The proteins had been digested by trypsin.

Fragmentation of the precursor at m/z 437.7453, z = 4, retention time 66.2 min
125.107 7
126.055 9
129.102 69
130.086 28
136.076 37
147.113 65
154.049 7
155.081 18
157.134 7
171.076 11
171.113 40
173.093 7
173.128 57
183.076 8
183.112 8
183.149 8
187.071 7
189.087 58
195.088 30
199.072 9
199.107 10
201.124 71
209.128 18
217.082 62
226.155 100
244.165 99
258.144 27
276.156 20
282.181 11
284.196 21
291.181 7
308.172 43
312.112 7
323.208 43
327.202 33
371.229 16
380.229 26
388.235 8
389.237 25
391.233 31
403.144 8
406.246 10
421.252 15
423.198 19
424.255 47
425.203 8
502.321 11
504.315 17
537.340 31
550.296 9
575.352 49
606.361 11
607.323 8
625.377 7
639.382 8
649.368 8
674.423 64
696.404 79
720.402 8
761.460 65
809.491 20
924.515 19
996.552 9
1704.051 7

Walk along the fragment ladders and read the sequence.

Precursor at m/z 437.7453 and 4+, hence neutral mass 1746.952 Da.

y ions: C-terminus first, starting mass water plus a proton (19.018):
y1 147.113: +128.095 = K
y2 276.156: +129.043 = E
y3 389.237: +113.081 = L/I
y4 502.321: +113.084 = L/I
y5 639.382: +137.061 = H
y6 696.404: +57.022 = G
y7 809.491: +113.087 = L/I
y8 924.515: +115.024 = D
Between the last y ion and the whole peptide (MH+): 823.44 = an unassigned stretch

With a proton (1.007) as the starting point, the b ladder from the N-terminus reads:
b2 226.155: +225.148 = a gap that could be K + P
b3 327.202: +101.047 = T
b4 424.255: +97.053 = P
b5 537.340: +113.085 = L/I

The complement of y 924.515 lies 287.11 from b 537.340: a gap that could be T + W

What the steps support is (225.148 Da)TPL(287.11 Da)DLGHLLEK; they leave the rest open. Each L may be isoleucine.

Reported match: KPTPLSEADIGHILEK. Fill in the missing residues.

225.148 Da is KP, whose residues add up to 225.148.
287.11 Da is SEA, whose residues add up to 287.112.
The peptide's calculated mass is 1746.952 Da.

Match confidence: 99%
Labelled peaks: [(147.113, "y1"), (276.156, "y2"), (389.237, "y3"), (502.321, "y4"), (639.382, "y5"), (696.404, "y6"), (809.491, "y7"), (924.515, "y8"), (226.155, "b2"), (327.202, "b3"), (424.255, "b4"), (537.340, "b5"), (129.102, "y1-H2O"), (130.086, "y1-NH3"), (258.144, "y2-H2O"), (371.229, "y3-H2O"), (209.128, "b2-NH3"), (406.246, "b4-H2O"), (606.361, "b6-H2O"), (308.172, "internal IGH"), (403.144, "internal SEAD"), (423.198, "internal DIGH")]